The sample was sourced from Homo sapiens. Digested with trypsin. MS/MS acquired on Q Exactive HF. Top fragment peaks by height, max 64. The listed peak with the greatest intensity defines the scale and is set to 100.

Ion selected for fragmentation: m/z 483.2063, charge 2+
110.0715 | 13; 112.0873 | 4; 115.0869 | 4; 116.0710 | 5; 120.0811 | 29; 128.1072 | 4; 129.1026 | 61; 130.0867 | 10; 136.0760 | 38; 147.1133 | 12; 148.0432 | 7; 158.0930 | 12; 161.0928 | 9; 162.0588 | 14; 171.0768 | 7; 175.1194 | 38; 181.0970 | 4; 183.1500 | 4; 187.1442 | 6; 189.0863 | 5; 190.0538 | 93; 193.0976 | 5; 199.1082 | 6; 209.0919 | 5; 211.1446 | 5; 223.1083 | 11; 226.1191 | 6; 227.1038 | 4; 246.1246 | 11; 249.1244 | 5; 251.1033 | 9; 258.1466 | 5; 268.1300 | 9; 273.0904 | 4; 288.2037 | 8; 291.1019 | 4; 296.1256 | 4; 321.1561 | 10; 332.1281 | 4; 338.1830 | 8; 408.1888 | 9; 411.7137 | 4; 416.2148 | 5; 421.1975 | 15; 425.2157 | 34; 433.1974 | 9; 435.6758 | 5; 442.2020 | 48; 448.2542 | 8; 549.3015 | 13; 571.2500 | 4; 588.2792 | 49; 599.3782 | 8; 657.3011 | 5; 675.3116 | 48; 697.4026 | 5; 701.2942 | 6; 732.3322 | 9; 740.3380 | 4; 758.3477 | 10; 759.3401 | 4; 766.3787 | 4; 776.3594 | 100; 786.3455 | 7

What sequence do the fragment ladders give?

A precursor at m/z 483.2063 with charge 2+ means a neutral mass of 964.398 Da.

Stepping through the y ions from the C-terminus, beginning from water plus a proton (19.018):
y1 175.1194: +156.1016 = R
y2 338.1830: +163.0636 = Y
y3 425.2157: +87.0327 = S
y4 588.2792: +163.0635 = Y
y5 675.3116: +87.0324 = S
y6 776.3594: +101.0478 = T
Subtracting the last y ion from MH+: 189.05 = M(+15.99) with the terminal +42.01

b series read N-terminus first; origin at a proton (1.007):
b1 190.0538: +189.0465 = M(+15.99) with the terminal +42.01
b2 291.1019: +101.0481 = T

The peptide matched here is (ac)-M(ox)TSYSYR; its mass is calculated as 964.396 Da.

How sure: 0.99
Peak assignments:
m/z 175.1194: y1
m/z 338.1830: y2
m/z 425.2157: y3
m/z 588.2792: y4
m/z 675.3116: y5
m/z 776.3594: y6
m/z 190.0538: b1
m/z 291.1019: b2
m/z 158.0930: y1-NH3
m/z 321.1561: y2-NH3
m/z 408.1888: y3-NH3
m/z 571.2500: y4-NH3
m/z 657.3011: y5-H2O
m/z 758.3477: y6-H2O
m/z 759.3401: y6-NH3
m/z 227.1038: b2-CH4SO
m/z 273.0904: b2-H2O
m/z 162.0588: a1
m/z 161.0928: int TS-CO
m/z 171.0768: int TS-H2O
m/z 189.0863: int TS
m/z 223.1083: int SY-CO
m/z 251.1033: int SY
m/z 112.0873: imm(R-NH3)
m/z 136.0760: imm(Y)